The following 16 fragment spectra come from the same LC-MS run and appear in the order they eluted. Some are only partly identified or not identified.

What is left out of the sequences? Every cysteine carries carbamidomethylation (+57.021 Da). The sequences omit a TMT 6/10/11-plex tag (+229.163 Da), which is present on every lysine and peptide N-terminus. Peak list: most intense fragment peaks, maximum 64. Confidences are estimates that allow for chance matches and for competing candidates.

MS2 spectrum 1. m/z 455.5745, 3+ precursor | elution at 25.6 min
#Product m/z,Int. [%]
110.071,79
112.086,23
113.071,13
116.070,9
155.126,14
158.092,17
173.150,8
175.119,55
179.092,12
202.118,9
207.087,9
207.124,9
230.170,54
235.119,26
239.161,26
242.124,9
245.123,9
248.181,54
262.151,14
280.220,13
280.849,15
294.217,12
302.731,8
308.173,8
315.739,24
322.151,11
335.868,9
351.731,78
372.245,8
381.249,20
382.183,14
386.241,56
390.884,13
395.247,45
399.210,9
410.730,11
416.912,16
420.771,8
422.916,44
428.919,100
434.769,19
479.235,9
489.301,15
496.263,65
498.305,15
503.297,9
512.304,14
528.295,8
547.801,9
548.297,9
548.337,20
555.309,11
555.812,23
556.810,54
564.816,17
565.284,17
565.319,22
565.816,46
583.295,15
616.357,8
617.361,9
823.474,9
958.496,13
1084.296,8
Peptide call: KDS[+79.9663]PHSR - firm
Chemical formula: C49[13C]8H96N15[15N]2O19P
Theoretical neutral mass: 1363.7015 Da
Protein's organism: Homo sapiens
Neutral mass: 1363.702 Da
Marked peaks: 175.119 (y(1)); 262.151 (y(2)); 399.210 (y(3)); 496.263 (y(4)); 294.217 (b(1)^2+); 351.731 (b(2)^2+); 158.092 (y(1)-17); 245.123 (y(2)-17); 382.183 (y(3)-17); 479.235 (y(4)-17); 565.284 (y(5)-98); 386.241 (b(3)-98^2+); 434.769 (b(4)-98^2+); 503.297 (b(5)-98^2+); 422.916 (parent-98^3+); 322.151 (int. PHS); 110.071 (H immonium); 112.086 (R-17 immonium); 230.170 (intact tag)

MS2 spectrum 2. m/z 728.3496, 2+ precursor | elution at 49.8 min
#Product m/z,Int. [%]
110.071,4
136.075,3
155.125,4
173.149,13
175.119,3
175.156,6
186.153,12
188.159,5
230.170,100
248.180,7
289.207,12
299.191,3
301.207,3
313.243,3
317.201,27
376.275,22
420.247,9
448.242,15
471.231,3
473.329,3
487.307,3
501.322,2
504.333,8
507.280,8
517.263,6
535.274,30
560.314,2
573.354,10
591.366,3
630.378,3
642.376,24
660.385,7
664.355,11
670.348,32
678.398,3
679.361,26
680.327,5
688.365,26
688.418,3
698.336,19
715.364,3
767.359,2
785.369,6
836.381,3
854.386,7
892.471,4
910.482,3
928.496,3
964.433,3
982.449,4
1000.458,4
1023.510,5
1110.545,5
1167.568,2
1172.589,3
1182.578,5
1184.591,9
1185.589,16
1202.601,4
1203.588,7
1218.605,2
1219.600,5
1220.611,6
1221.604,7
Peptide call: SMSYSS[+79.9663]QK - good / SMSYS[+79.9663]SQK - speculative
These differ only in where the modification sits.
Chemical formula: C53[13C]8H101N12[15N]2O22PS
Theoretical neutral mass: 1454.6882 Da
Protein's organism: Homo sapiens
Neutral mass: 1454.685 Da
Marked peaks (top candidate): 376.275 (y(1)); 504.333 (y(2)); 317.201 (b(1)); 448.242 (b(2)); 535.274 (b(3)); 698.336 (b(4)); 785.369 (b(5)); 487.307 (y(2)-17); 573.354 (y(3)-98); 660.385 (y(4)-98); 910.482 (y(6)-98); 517.263 (b(3)-18); 680.327 (b(4)-18); 767.359 (b(5)-18); 854.386 (b(6)-98); 982.449 (b(7)-98); 289.207 (a(1)); 420.247 (a(2)); 507.280 (a(3)); 679.361 (parent-98^2+); 136.075 (Y immonium); 230.170 (intact tag)

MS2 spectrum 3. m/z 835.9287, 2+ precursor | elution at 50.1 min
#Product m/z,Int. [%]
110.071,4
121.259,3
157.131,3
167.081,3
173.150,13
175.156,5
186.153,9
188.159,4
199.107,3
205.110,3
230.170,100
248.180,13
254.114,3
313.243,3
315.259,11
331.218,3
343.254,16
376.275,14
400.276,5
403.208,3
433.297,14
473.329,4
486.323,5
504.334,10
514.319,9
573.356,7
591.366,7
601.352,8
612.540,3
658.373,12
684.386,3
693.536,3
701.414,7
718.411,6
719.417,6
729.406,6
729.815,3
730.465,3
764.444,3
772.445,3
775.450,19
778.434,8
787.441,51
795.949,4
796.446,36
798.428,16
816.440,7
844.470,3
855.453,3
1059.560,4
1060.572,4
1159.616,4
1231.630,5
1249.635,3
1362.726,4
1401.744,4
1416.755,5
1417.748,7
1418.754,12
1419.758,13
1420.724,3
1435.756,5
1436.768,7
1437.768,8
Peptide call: LGNSGAS[+79.9663]PSSAGK - good
Chemical formula: C61[13C]8H118N17[15N]2O26P
Theoretical neutral mass: 1669.8442 Da
Protein's organism: Homo sapiens
Neutral mass: 1669.843 Da
Marked peaks: 376.275 (y(1)); 433.297 (y(2)); 504.334 (y(3)); 591.366 (y(4)); 775.450 (y(6)); 343.254 (b(1)); 400.276 (b(2)); 514.319 (b(3)); 601.352 (b(4)); 658.373 (b(5)); 729.406 (b(6)); 573.356 (y(4)-18); 844.470 (y(7)-98); 1059.560 (y(10)-98); 798.428 (b(7)-98); 315.259 (a(1)); 486.323 (a(3)); 701.414 (a(6)); 230.170 (intact tag); 1060.572 (y(10)-98 iso1)

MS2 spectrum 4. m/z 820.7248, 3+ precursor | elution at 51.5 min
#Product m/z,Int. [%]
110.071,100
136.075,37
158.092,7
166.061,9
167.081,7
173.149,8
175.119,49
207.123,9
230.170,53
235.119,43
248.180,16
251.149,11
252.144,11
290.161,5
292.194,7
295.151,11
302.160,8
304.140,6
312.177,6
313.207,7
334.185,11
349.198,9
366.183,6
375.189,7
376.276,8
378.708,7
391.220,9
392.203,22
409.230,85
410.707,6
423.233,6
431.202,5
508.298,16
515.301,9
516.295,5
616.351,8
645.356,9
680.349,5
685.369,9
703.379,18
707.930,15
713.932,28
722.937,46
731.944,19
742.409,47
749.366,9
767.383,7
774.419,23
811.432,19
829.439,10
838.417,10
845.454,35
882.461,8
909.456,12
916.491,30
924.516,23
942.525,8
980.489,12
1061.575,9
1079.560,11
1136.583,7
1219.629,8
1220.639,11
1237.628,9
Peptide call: M[+15.9949]TTTSAAAYGTHLS[+79.9663]PHVPHR - good
Chemical formula: C100[13C]4H164N30[15N]O34PS
Theoretical neutral mass: 2459.1620 Da
Protein's organism: Homo sapiens
Neutral mass: 2459.153 Da
Marked peaks: 175.119 (y(1)); 312.177 (y(2)); 409.230 (y(3)); 508.298 (y(4)); 645.356 (y(5)); 742.409 (y(6)); 680.349 (b(4)); 767.383 (b(5)); 838.417 (b(6)); 909.456 (b(7)); 980.489 (b(8)); 158.092 (y(1)-17); 295.151 (y(2)-17); 391.220 (y(3)-18); 392.203 (y(3)-17); 811.432 (y(7)-98); 924.516 (y(8)-98); 1061.575 (y(9)-98); 515.301 (b(3)-64); 616.351 (b(4)-64); 703.379 (b(5)-64); 749.366 (b(5)-18); 774.419 (b(6)-64); 845.454 (b(7)-64); 916.491 (b(8)-64); 1079.560 (b(9)-64); 1136.583 (b(10)-64); 1237.628 (b(11)-64); 207.123 (int. PH-28); 235.119 (int. PH); 251.149 (int. HL); 334.185 (int. PHV); 110.071 (H immonium); 136.075 (Y immonium); 230.170 (intact tag)

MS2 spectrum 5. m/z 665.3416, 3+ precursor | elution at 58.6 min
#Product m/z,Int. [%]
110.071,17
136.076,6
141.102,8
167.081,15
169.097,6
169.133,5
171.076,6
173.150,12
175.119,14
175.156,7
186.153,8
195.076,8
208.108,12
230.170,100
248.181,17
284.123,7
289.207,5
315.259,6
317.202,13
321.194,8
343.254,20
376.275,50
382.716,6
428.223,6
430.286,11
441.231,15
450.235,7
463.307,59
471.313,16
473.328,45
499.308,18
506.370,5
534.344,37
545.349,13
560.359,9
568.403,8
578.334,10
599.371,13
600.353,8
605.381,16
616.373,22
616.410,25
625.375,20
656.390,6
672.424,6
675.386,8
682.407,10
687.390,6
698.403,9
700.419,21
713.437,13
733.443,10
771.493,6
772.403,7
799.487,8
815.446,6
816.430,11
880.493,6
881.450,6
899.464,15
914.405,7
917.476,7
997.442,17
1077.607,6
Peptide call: LST[+79.9663]SSETVSSTAASK - tentative / LSTS[+79.9663]SETVSSTAASK - speculative / LSTSS[+79.9663]ETVSSTAASK - speculative
These differ only in where the modification sits.
Protein's organism: Homo sapiens
Neutral mass: 1993.003 Da
Marked peaks (top candidate): 376.275 (y(1)); 463.307 (y(2)); 534.344 (y(3)); 605.381 (y(4)); 880.493 (y(7)); 343.254 (b(1)); 430.286 (b(2)); 914.405 (b(6)); 600.353 (b(4)-98); 687.390 (b(5)-98); 816.430 (b(6)-98); 917.476 (b(7)-98); 997.442 (b(7)-18); 315.259 (a(1)); 230.170 (intact tag)

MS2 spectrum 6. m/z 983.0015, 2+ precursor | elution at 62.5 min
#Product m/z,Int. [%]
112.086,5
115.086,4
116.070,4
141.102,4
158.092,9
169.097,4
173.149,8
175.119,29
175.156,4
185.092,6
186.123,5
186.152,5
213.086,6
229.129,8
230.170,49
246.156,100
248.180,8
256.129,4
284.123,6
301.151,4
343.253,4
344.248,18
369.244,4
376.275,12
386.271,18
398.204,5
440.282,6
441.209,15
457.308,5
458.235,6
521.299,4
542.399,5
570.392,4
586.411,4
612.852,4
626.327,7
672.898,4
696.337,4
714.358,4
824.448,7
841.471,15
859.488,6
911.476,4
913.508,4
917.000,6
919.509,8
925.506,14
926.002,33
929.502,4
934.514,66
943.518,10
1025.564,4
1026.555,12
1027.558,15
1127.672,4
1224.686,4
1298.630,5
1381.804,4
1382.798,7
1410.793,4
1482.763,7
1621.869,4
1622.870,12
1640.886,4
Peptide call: RALSS[+79.9663]DSILSPAPDAR - fair / RALS[+79.9663]SDSILSPAPDAR - speculative / RALSSDS[+79.9663]ILSPAPDAR - speculative
These differ only in where the modification sits.
Protein's organism: Homo sapiens
Neutral mass: 1963.988 Da
Marked peaks (top candidate): 175.119 (y(1)); 246.156 (y(2)); 458.235 (y(4)); 626.327 (y(6)); 1026.555 (y(10)); 386.271 (b(1)); 457.308 (b(2)); 570.392 (b(3)); 158.092 (y(1)-17); 229.129 (y(2)-17); 441.209 (y(4)-17); 696.337 (y(7)-17); 440.282 (b(2)-17); 841.471 (b(6)-98); 521.299 (b(8)-98^2+); 1621.869 (b(14)-98); 542.399 (a(3)); 256.129 (int. SPA); 284.123 (int. APD); 112.086 (R-17 immonium); 230.170 (intact tag); 1027.558 (y(10) iso1)

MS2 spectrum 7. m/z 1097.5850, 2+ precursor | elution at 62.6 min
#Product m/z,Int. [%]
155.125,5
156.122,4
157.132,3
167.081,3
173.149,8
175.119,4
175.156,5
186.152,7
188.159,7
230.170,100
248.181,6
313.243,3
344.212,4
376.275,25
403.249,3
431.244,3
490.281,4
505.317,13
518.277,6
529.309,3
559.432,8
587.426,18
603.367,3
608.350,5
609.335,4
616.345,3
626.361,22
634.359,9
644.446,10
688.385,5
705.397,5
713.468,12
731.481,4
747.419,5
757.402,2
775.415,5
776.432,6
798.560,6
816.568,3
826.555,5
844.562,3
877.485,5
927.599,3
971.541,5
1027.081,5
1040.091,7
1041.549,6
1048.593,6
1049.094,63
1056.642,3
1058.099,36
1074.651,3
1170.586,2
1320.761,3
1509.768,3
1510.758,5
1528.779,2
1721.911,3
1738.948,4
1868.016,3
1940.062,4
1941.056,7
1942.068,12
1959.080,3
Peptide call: KGSIT[+79.9663]EYTAAEEK - fair / KGSITEYT[+79.9663]AAEEK - speculative / KGSITEY[+79.9663]TAAEEK - speculative
These differ only in where the modification sits.
Protein's organism: Homo sapiens
Neutral mass: 2193.155 Da
Marked peaks (top candidate): 376.275 (y(1)); 505.317 (y(2)); 634.359 (y(3)); 705.397 (y(4)); 776.432 (y(5)); 877.485 (y(6)); 587.426 (b(1)); 644.446 (b(2)); 731.481 (b(3)); 844.562 (b(4)); 616.345 (y(3)-18); 1509.768 (y(12)-98); 713.468 (b(3)-18); 826.555 (b(4)-18); 927.599 (b(5)-98); 1056.642 (b(6)-98); 1320.761 (b(8)-98); 559.432 (a(1)); 816.568 (a(4)); 1048.593 (parent-98^2+); 230.170 (intact tag)

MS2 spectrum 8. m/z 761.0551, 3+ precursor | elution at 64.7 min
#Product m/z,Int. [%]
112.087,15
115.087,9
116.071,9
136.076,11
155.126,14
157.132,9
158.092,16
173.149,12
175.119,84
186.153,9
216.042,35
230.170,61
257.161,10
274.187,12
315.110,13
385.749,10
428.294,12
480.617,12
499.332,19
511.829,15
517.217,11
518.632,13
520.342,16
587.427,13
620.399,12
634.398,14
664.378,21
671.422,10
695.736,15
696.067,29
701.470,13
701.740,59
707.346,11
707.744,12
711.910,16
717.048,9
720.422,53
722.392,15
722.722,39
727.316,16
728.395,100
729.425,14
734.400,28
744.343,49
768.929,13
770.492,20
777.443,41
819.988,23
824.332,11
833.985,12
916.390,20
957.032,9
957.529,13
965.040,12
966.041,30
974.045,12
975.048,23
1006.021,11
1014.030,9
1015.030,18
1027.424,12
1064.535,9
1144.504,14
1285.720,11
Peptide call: KNS[+79.9663]LRVEGDNIY[+79.9663]VR - firm
Chemical formula: C87[13C]8H161N25[15N]2O33P2
Theoretical neutral mass: 2280.1434 Da
Protein's organism: Homo sapiens
Neutral mass: 2280.143 Da
Marked peaks: 175.119 (y(1)); 274.187 (y(2)); 517.217 (y(3)); 744.343 (y(5)); 916.390 (y(7)); 1144.504 (y(9)); 707.346 (y(11)^2+); 587.427 (b(1)); 701.470 (b(2)); 158.092 (y(1)-17); 257.161 (y(2)-17); 727.316 (y(5)-17); 1027.424 (y(8)-18); 770.492 (b(3)-98); 385.749 (b(3)-98^2+); 520.342 (b(5)-98^2+); 634.398 (b(7)-98^2+); 720.422 (b(9)-98^2+); 777.443 (b(10)-98^2+); 833.985 (b(11)-98^2+); 728.395 (parent-98^3+); 112.087 (R-17 immonium); 136.076 (Y immonium); 216.042 (Y(ph) immonium); 230.170 (intact tag)

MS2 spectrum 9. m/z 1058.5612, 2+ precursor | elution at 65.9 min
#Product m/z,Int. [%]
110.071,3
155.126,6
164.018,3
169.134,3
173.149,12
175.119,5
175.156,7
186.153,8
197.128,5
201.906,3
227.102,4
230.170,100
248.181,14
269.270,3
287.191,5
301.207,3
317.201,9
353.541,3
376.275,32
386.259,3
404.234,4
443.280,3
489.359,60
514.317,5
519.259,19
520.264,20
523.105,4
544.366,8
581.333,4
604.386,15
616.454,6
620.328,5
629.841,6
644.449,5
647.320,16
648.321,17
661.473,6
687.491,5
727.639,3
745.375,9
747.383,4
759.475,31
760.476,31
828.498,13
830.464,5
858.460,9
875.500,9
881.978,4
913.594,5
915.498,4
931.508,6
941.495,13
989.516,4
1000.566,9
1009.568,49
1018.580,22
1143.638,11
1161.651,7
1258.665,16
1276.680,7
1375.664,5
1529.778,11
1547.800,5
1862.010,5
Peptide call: GKDS[+79.9663]LSDDGVDLK - fair / GKDSLS[+79.9663]DDGVDLK - speculative
These differ only in where the modification sits.
Protein's organism: Homo sapiens
Neutral mass: 2115.108 Da
Marked peaks (top candidate): 376.275 (y(1)); 489.359 (y(2)); 604.386 (y(3)); 760.476 (y(5)); 875.500 (y(6)); 287.191 (b(1)); 644.449 (b(2)); 759.475 (b(3)); 828.498 (b(4)-98); 1143.638 (b(7)-98); 1258.665 (b(8)-98); 629.841 (b(8)-98^2+); 1529.778 (b(11)-98); 616.454 (a(2)); 1009.568 (parent-98^2+); 230.170 (intact tag)

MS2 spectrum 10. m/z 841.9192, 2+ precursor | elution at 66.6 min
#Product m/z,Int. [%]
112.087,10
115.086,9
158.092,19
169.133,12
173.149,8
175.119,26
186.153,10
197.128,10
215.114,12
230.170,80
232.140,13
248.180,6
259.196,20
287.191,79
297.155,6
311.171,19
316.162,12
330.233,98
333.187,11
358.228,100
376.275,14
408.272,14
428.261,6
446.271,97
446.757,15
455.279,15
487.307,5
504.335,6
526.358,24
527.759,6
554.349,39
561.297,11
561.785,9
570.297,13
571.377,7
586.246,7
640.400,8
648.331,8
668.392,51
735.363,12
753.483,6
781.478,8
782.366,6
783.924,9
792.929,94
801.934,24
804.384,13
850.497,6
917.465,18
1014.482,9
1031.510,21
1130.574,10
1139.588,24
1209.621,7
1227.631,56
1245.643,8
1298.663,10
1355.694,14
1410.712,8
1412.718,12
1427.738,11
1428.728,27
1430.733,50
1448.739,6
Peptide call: GAPVNIS[+79.9663]SSDLTGR - good
Chemical formula: C64[13C]4H117N19[15N]O27P
Theoretical neutral mass: 1681.8239 Da
Protein's organism: Homo sapiens
Neutral mass: 1681.824 Da
Marked peaks: 175.119 (y(1)); 232.140 (y(2)); 333.187 (y(3)); 446.271 (y(4)); 561.297 (y(5)); 648.331 (y(6)); 735.363 (y(7)); 287.191 (b(1)); 358.228 (b(2)); 455.279 (b(3)); 554.349 (b(4)); 668.392 (b(5)); 781.478 (b(6)); 158.092 (y(1)-17); 215.114 (y(2)-17); 316.162 (y(3)-17); 428.261 (y(4)-18); 804.384 (y(8)-98); 917.465 (y(9)-98); 1031.510 (y(10)-98); 1130.574 (y(11)-98); 1227.631 (y(12)-98); 1298.663 (y(13)-98); 850.497 (b(7)-98); 1139.588 (b(10)-98); 259.196 (a(1)); 330.233 (a(2)); 526.358 (a(4)); 640.400 (a(5)); 753.483 (a(6)); 792.929 (parent-98^2+); 169.133 (int. PV-28); 197.128 (int. PV); 311.171 (int. PVN); 112.087 (R-17 immonium); 230.170 (intact tag)

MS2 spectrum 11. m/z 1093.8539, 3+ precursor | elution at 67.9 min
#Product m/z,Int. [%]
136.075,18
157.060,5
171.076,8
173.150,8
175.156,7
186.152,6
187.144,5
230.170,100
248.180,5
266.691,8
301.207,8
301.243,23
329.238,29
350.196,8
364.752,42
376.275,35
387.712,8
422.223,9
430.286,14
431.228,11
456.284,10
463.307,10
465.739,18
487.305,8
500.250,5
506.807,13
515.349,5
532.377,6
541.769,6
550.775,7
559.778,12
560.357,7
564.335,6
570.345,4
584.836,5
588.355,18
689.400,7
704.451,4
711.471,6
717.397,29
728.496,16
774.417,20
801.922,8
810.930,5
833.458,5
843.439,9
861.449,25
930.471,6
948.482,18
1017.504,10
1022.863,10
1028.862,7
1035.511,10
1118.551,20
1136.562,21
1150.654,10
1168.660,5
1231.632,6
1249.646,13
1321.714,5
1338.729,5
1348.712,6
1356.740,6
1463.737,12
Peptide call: VTGTEGSSSTLVDYTSTSS[+79.9663]TGGS[+79.9663]PVRK - speculative / VTGTEGSSSTLVDY[+79.9663]TSTSSTGGS[+79.9663]PVRK - speculative / VTGTEGSSSTLVDYTS[+79.9663]TSSTGGS[+79.9663]PVRK - speculative / VTGTEGSSSTLVDYTSTS[+79.9663]STGGS[+79.9663]PVRK - speculative
These differ only in where the modification sits.
Neutral mass: 3278.540 Da
Marked peaks (top candidate): 376.275 (y(1)); 532.377 (y(2)); 266.691 (y(2)^2+); 728.496 (y(4)); 364.752 (y(4)^2+); 329.238 (b(1)); 430.286 (b(2)); 487.305 (b(3)); 588.355 (b(4)); 717.397 (b(5)); 774.417 (b(6)); 861.449 (b(7)); 948.482 (b(8)); 1035.511 (b(9)); 1136.562 (b(10)); 1249.646 (b(11)); 1348.712 (b(12)); 1463.737 (b(13)); 515.349 (y(2)-17); 711.471 (y(4)-17); 456.284 (y(7)-98^2+); 506.807 (y(8)-98^2+); 570.345 (b(4)-18); 843.439 (b(7)-18); 930.471 (b(8)-18); 1017.504 (b(9)-18); 1118.551 (b(10)-18); 1231.632 (b(11)-18); 301.243 (a(1)); 560.357 (a(4)); 689.400 (a(5)); 833.458 (a(7)); 136.075 (Y immonium); 230.170 (intact tag)

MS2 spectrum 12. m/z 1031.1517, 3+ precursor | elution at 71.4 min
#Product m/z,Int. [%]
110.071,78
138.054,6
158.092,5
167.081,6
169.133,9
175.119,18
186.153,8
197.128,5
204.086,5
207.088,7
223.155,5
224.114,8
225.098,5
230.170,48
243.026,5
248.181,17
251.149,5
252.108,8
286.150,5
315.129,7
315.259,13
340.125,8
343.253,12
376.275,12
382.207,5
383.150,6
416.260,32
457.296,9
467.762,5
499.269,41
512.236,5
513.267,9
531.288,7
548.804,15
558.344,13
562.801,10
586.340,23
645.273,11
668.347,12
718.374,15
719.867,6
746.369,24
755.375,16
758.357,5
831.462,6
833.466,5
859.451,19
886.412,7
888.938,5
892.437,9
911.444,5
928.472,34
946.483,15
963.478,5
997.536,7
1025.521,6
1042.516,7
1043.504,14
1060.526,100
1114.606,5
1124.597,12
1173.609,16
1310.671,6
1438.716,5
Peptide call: LNECIS[+79.9663]PVANEMNHLPAHSHDLQR - firm
Chemical formula: C124[13C]4H205N39[15N]O43PS2
Theoretical neutral mass: 3090.4368 Da
Protein's organism: Homo sapiens
Neutral mass: 3090.433 Da
Marked peaks: 175.119 (y(1)); 416.260 (y(3)); 531.288 (y(4)); 668.347 (y(5)); 755.375 (y(6)); 892.437 (y(7)); 963.478 (y(8)); 1060.526 (y(9)); 1173.609 (y(10)); 1310.671 (y(11)); 343.253 (b(1)); 457.296 (b(2)); 586.340 (b(3)); 746.369 (b(4)); 859.451 (b(5)); 158.092 (y(1)-17); 286.150 (y(2)-17); 1042.516 (y(9)-18); 1043.504 (y(9)-17); 928.472 (b(6)-98); 1025.521 (b(7)-98); 1124.597 (b(8)-98); 1438.716 (b(11)-98); 315.259 (a(1)); 558.344 (a(3)); 718.374 (a(4)); 831.462 (a(5)); 169.133 (int. PV-28); 197.128 (int. PV); 207.088 (int. HS-18); 223.155 (int. HL-28); 224.114 (int. NH-28); 225.098 (int. HS); 251.149 (int. HL); 252.108 (int. NH); 315.129 (int. ANE); 340.125 (int. SHD); 382.207 (int. PVAN); 383.150 (int. MNH); 645.273 (int. PAHSHD); 110.071 (H immonium); 230.170 (intact tag)

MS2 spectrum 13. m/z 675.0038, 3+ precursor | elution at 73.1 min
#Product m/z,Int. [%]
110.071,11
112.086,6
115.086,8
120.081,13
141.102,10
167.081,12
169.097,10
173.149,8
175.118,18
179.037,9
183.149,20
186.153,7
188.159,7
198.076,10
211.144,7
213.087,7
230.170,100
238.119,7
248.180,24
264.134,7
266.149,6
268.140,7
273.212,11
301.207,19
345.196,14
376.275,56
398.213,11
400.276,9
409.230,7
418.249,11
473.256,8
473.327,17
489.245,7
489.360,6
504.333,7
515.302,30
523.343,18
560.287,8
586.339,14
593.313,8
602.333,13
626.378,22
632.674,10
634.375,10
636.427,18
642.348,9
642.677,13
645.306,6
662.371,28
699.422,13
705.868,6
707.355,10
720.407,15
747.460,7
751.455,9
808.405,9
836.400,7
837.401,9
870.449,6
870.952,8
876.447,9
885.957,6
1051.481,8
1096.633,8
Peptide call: AVDSS[+79.9663]SMREDLFK - tentative / AVDSSS[+79.9663]MREDLFK - tentative
These differ only in where the modification sits.
Protein's organism: Homo sapiens
Neutral mass: 2021.990 Da
Marked peaks (top candidate): 376.275 (y(1)); 523.343 (y(2)); 636.427 (y(3)); 751.455 (y(4)); 301.207 (b(1)); 400.276 (b(2)); 515.302 (b(3)); 602.333 (b(4)); 705.868 (y(10)-98^2+); 645.306 (b(10)-98^2+); 273.212 (a(1)); 642.348 (parent-98^3+); 112.086 (R-17 immonium); 120.081 (F immonium); 230.170 (intact tag); 642.677 (parent-98^3+ iso1)

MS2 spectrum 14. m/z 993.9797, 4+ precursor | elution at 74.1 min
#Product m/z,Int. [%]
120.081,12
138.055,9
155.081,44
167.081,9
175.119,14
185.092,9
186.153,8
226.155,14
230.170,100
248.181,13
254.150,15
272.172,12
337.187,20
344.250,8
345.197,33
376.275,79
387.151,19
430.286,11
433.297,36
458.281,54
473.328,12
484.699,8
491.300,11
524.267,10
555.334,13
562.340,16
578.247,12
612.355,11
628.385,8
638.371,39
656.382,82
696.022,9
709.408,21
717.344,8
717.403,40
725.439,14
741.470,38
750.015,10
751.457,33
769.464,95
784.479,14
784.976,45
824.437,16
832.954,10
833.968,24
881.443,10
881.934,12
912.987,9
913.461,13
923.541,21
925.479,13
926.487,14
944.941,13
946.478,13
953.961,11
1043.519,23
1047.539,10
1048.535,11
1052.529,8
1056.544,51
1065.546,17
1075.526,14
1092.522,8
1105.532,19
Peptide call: DLPTIPGVTSPSSDEPPM[+15.9949]EASQSHLRNS[+79.9663]PEDK - tentative / DLPTIPGVTSPSSDEPPM[+15.9949]EASQS[+79.9663]HLRNSPEDK - speculative / DLPTIPGVTSPSSDEPPM[+15.9949]EAS[+79.9663]QSHLRNSPEDK - speculative / DLPTIPGVTS[+79.9663]PSSDEPPM[+15.9949]EASQSHLRNSPEDK - speculative
These differ only in where the modification sits.
Protein's organism: Homo sapiens
Neutral mass: 3971.890 Da
Marked peaks (top candidate): 376.275 (y(1)); 491.300 (y(2)); 717.403 (y(4)); 750.015 (y(17)^3+); 345.197 (b(1)); 458.281 (b(2)); 555.334 (b(3)); 656.382 (b(4)); 769.464 (b(5)); 923.541 (b(7)); 944.941 (y(14)-18^2+); 1075.526 (y(17)-98^2+); 638.371 (b(4)-18); 751.457 (b(5)-18); 430.286 (a(2)); 628.385 (a(4)); 741.470 (a(5)); 155.081 (int. PG); 167.081 (int. SP-18); 185.092 (int. SP); 254.150 (int. PGV); 387.151 (int. PSSD); 230.170 (intact tag)

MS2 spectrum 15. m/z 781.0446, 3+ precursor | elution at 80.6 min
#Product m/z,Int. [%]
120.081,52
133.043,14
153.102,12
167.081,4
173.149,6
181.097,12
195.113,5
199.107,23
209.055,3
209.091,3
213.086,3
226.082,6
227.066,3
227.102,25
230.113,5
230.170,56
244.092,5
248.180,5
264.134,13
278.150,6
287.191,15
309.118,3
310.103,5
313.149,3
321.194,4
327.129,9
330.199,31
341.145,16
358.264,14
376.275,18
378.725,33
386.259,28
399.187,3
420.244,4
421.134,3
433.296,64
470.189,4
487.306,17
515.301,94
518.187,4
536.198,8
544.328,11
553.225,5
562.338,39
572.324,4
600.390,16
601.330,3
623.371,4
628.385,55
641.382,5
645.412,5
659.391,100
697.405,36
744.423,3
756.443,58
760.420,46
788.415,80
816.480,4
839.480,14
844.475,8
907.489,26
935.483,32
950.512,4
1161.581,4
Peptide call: GVELCFPENET[+79.9663]PPEGK - firm
Chemical formula: C94[13C]8H160N21[15N]2O35PS
Theoretical neutral mass: 2340.1115 Da
Protein's organism: Homo sapiens
Neutral mass: 2340.112 Da
Marked peaks: 376.275 (y(1)); 433.296 (y(2)); 562.338 (y(3)); 659.391 (y(4)); 330.199 (y(4)^2+); 756.443 (y(5)); 378.725 (y(5)^2+); 287.191 (b(1)); 386.259 (b(2)); 515.301 (b(3)); 628.385 (b(4)); 788.415 (b(5)); 935.483 (b(6)); 1161.581 (b(8)); 544.328 (y(3)-18); 641.382 (y(4)-18); 321.194 (y(4)-18^2+); 839.480 (y(6)-98); 420.244 (y(6)-98^2+); 358.264 (a(2)); 487.306 (a(3)); 600.390 (a(4)); 760.420 (a(5)); 907.489 (a(6)); 195.113 (int. PP); 199.107 (int. PE-28); 209.091 (int. PE-18); 226.082 (int. EN-18); 227.102 (int. PE); 244.092 (int. EN); 341.145 (int. PEN); 470.189 (int. PENE); 120.081 (F immonium); 133.043 (C(cam) immonium); 230.170 (intact tag)

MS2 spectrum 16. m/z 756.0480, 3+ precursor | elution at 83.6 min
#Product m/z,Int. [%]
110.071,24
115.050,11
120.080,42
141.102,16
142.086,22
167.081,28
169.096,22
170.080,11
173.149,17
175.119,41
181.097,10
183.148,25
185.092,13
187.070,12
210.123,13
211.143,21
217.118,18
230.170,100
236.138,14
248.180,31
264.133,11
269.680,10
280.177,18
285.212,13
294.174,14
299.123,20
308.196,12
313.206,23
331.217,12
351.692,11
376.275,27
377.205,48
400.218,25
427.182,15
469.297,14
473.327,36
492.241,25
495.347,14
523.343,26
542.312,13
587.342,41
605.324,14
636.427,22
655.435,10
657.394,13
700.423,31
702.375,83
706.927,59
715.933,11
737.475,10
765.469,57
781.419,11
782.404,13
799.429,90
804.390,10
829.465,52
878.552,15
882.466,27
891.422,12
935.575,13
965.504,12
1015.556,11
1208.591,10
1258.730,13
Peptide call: M[+15.9949]PLLELGGETT[+79.9663]PPLSTER - good
Chemical formula: C92[13C]4H162N22[15N]O35PS
Theoretical neutral mass: 2265.1167 Da
Protein's organism: Homo sapiens
Neutral mass: 2265.122 Da
Marked peaks: 175.119 (y(1)); 492.241 (y(4)); 605.324 (y(5)); 702.375 (y(6)); 351.692 (y(6)^2+); 799.429 (y(7)); 400.218 (y(7)^2+); 377.205 (b(1)); 587.342 (b(3)); 700.423 (b(4)); 829.465 (b(5)); 781.419 (y(7)-18); 782.404 (y(7)-17); 882.466 (y(8)-98); 523.343 (b(3)-64); 636.427 (b(4)-64); 765.469 (b(5)-64); 878.552 (b(6)-64); 935.575 (b(7)-64); 308.196 (int. PPL); 230.170 (intact tag)

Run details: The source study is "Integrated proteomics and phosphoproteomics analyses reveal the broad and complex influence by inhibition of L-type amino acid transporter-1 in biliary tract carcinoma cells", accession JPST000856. Taxon: Homo sapiens. Sample conditions: strain: HuCCT1; material: biliary tract cancer cells; extract: IMAC phosphopeptide enrichment. The digestion used trypsin. The experiment used Q Exactive as its mass spectrometer.